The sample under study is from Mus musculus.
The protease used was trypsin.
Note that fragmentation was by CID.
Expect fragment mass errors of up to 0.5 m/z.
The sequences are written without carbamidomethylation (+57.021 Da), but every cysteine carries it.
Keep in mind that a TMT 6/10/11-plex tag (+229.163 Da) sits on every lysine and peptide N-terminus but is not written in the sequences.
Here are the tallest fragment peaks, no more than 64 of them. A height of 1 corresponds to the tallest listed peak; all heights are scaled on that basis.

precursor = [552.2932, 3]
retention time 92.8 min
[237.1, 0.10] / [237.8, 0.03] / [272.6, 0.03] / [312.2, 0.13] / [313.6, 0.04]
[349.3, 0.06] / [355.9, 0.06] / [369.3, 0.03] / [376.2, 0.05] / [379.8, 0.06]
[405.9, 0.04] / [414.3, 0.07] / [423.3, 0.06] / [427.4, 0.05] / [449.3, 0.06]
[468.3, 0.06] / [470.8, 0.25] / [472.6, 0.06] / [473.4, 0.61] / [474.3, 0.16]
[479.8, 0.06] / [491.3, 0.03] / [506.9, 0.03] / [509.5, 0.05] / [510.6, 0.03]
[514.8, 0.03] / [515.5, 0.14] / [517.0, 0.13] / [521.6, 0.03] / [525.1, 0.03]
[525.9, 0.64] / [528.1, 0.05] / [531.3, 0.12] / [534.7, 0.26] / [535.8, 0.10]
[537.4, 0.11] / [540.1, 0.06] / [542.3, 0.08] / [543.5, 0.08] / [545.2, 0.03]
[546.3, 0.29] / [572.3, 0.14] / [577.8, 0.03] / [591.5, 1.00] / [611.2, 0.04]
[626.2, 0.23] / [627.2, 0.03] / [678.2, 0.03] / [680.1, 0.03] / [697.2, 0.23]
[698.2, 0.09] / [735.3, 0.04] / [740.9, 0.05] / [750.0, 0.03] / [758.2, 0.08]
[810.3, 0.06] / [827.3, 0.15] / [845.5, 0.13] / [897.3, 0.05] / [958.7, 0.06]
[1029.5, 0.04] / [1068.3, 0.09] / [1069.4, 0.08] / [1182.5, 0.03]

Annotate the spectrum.
| m/z | ion |
|---|---|
| 312.2 | y2 +HR |
| 626.2 | y5 +AQD |
| 697.2 | y6 +A |
| 349.3 | y6(2+) |
| 810.3 | y7 +L |
| 405.9 | y7(2+) |
| 897.3 | y8 +S |
| 449.3 | y8(2+) |
| 1182.5 | y10 +VW |
| 591.5 | y10(2+) |
| 473.4 | b2 +GW |
| 237.1 | b2(2+) |
| 572.3 | b3 +V |
| 845.5 | b5 +WS |
| 958.7 | b6 +L |
| 479.8 | b6(2+) |
| 1029.5 | b7 +A |
| 515.5 | b7(2+) |
| 740.9 | b11(2+) |
| 827.3 | b5-H2O |
| 470.8 | b6-H2O(2+) |
| 546.3 | prec-H2O(3+) |
| 474.3 | b2 13C |
| 627.2 | y5 13C |
| 698.2 | y6 13C |

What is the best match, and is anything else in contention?
GWVWSLAAQDHR
How sure: very high, 99%

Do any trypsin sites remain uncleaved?
No missed sites.

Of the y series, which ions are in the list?
y2, y5, y6, y7, y8 and y10.

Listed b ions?
b2, b3, b5, b6, b7 and b11.

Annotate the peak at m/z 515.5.
m/z 515.5 represents b7(2+), namely the first 7 residues (GWVWSLA), charge 2+.